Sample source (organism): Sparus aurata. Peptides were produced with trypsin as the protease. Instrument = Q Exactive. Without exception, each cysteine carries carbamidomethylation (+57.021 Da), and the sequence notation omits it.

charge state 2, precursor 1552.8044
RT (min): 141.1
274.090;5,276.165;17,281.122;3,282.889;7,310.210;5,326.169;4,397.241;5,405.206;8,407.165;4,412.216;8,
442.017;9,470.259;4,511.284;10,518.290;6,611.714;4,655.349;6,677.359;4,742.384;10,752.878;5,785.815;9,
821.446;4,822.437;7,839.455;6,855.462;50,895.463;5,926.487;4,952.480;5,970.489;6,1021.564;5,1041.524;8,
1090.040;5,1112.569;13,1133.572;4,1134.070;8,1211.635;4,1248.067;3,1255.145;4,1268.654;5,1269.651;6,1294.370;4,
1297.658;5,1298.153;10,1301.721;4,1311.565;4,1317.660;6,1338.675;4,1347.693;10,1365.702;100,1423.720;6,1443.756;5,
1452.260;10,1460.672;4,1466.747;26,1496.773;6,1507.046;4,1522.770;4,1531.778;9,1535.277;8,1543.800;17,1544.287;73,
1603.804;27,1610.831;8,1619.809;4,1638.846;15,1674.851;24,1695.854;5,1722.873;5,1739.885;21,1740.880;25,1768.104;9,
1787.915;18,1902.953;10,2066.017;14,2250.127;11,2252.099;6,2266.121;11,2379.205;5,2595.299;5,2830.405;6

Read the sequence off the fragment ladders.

The precursor is at m/z 1552.8044, its charge is 2+, and its neutral mass is 3103.594 Da.

Here is the y series, read from the C-terminus and starting from water plus a proton (19.018):
y2 276.165: +257.147 = a gap, perhaps E + K, or R + T
y3 405.206: +129.041 = E
y4 518.290: +113.084 = L/I
y5 655.349: +137.059 = H
y6 742.384: +87.035 = S
y7 855.462: +113.078 = L/I
y8 970.489: +115.027 = D
y9 1041.524: +71.035 = A
y10 1112.569: +71.045 = A
y11 1211.635: +99.066 = V
y12 1268.654: +57.019 = G
y13 1365.702: +97.048 = P
y14 1466.747: +101.045 = T
y15 1603.804: +137.057 = H
y16 1674.851: +71.047 = A
y18 1902.953: +228.102 = a gap, perhaps D + L/I, or E + V, or M + P, or N + N
y19 2066.017: +163.064 = Y
y21 2266.121: +200.104 = a gap, perhaps L/I + S, or T + V
y22 2379.205: +113.084 = L/I
The last y ion falls 725.40 short of MH+, which corresponds to an open gap

b series | from N-terminus | start H+ (1.007):
b? 412.216: +411.209 = an open gap
b? 511.284: +99.068 = V
b? 839.455: +328.171 = an open gap
b? 926.487: +87.032 = S
b? 1317.660: +391.173 = an open gap
b? 1638.846: +321.186 = an open gap
b? 1739.885: +101.039 = T
b? 2250.127: +510.242 = an open gap

b 511.284 plus y 2379.205 differs from the neutral mass plus two protons by 215.12 = a gap, perhaps K + S
b 926.487 plus y 2066.017 differs from the neutral mass plus two protons by 113.10 = L/I
b 1317.660 plus y 1902.953 differs from the neutral mass plus two protons by 115.00 = D
b 1317.660 plus y 1674.851 differs from the neutral mass plus two protons by 113.10 = L/I

These singly charged ions give only part of the sequence: (411.209 Da)V(215.12 Da)LSLYDLAHTPGVAADLSHLE(257.147 Da). Mass does not tell L from I, so L stands for either.

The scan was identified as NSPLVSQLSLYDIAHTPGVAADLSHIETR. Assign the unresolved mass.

Gap 411.209 -> NSPL (411.212)
Gap 215.12 -> SQ (215.091)
Gap 257.147 -> TR (257.149)
The peptide's calculated mass is 3103.594 Da.

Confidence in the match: very high, 99%
Fragment ions:
| m/z | ion |
|---|---|
| 276.17 | y2 |
| 281.12 | b3-18 |
| 310.21 | int. PLV |
| 397.24 | int. SPLV |
| 405.21 | y3 |
| 412.22 | b4 |
| 511.28 | b5 |
| 518.29 | y4 |
| 655.35 | y5 |
| 742.38 | y6 |
| 821.45 | b8-18 |
| 822.44 | b8-17 |
| 839.46 | b8 |
| 855.46 | y7 |
| 926.49 | b9 |
| 952.48 | y8-18 |
| 970.49 | y8 |
| 1021.56 | b10-18 |
| 1041.52 | y9 |
| 1090.04 | y20^2 |
| 1112.57 | y10 |
| 1133.57 | y21^2 |
| 1134.07 | y21^2 13C |
| 1211.64 | y11 |
| 1268.65 | y12 |
| 1269.65 | y12 13C |
| 1297.66 | y24^2 |
| 1298.15 | y24^2 13C |
| 1317.66 | b12 |
| 1338.68 | y25-17^2 |
| 1347.69 | y13-18 |
| 1365.70 | y13 |
| 1443.76 | y27-17^2 |
| 1452.26 | y27^2 |
| 1466.75 | y14 |
| 1543.80 | parent-18^2 |
| 1544.29 | parent-17^2 |
| 1603.80 | y15 |
| 1638.85 | b15 |
| 1674.85 | y16 |
| 1722.87 | b16-17 |
| 1739.89 | b16 |
| 1740.88 | b16 13C |
| 1787.92 | y17 |
| 1902.95 | y18 |
| 2066.02 | y19 |
| 2250.13 | b22 |
| 2266.12 | y21 |
| 2379.21 | y22 |